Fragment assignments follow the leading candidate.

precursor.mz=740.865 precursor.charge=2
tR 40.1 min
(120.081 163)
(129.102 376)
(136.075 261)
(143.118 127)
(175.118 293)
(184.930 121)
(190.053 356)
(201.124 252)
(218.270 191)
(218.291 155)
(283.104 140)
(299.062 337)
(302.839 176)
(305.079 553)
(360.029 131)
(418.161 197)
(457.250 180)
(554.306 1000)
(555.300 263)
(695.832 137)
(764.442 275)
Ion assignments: 175.118 (y1), 457.250 (y4), 554.306 (y5), 764.442 (y7), 190.053 (b1), 305.079 (b2), 418.161 (b3)
Proposed peptide: [+42.0106]-M[+15.9949]DLQGNPIPPGQR, 99%
Modified residues: acetylation on the N-terminus and oxidation on M1; Formula: C62H101N19O21S; Calculated monoisotopic mass: 1479.7140 Da; Measured neutral mass: 1479.715 Da; Order not fixed by the main ion series: Q4-N6, P7-I8, P10-Q12

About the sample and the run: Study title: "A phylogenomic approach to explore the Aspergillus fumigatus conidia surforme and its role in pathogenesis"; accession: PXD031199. Digested with trypsin. MS instrument: Q Exactive HF.